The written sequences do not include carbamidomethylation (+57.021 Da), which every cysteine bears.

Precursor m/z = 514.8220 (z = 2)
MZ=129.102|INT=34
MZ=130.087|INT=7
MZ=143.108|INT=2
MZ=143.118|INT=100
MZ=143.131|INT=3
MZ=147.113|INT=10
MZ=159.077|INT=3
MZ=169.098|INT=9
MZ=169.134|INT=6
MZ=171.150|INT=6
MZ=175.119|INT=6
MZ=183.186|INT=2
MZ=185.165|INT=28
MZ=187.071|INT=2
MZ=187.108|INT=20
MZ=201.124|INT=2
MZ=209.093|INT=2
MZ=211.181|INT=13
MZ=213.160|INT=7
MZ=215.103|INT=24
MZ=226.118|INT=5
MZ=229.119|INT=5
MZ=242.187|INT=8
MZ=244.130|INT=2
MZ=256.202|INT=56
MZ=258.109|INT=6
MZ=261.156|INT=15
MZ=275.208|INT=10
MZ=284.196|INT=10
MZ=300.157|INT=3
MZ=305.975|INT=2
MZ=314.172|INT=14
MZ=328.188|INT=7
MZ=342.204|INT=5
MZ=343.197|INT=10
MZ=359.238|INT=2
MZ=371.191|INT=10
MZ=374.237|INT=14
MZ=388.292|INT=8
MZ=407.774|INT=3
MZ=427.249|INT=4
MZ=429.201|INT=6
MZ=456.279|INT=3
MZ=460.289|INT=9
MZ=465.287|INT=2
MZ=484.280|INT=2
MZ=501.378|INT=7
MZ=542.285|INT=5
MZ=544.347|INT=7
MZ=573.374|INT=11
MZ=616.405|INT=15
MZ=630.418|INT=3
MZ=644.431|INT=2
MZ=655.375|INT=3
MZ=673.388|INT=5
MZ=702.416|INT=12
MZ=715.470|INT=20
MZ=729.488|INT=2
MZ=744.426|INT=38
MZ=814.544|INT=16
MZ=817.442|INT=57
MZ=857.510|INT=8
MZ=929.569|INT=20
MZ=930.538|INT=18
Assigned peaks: {"129.102": "y1-H2O+", "130.087": "y1-NH3+", "147.113": "y1+", "187.108": "a2+", "215.103": "b2+", "275.208": "y2+", "314.172": "b3+", "328.188": "VDI internal", "342.204": "DIL internal", "388.292": "y3+", "407.774": "y7++", "429.201": "DVVD internal", "456.279": "y8-H2O++", "465.287": "y8++", "501.378": "y4+", "616.405": "y5+", "715.470": "y6+", "814.544": "y7+", "929.569": "y8+"}
Leading candidate: VDVVDILKK [almost certain]
Modified residues: none; Molecular formula: C47H85N11O14; Monoisotopic mass: 1027.6277 Da; Precursor error: +1.7 ppm; Intensity explained: 31%; Bonds covered: 8 of 8; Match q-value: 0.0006; Source protein: Orotate phosphoribosyltransferase (pyrE, Q18CS5); Position in protein: 4-12; Observed mass: 1027.629 Da

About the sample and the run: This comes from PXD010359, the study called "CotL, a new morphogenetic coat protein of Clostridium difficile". The biological material was derived from Clostridioides difficile 630. The sample: strain: 630; material: spores; extract: total spore proteins, urea 8 M. Enzyme: trypsin. Instrument and fragmentation method: Q Exactive HF, HCD.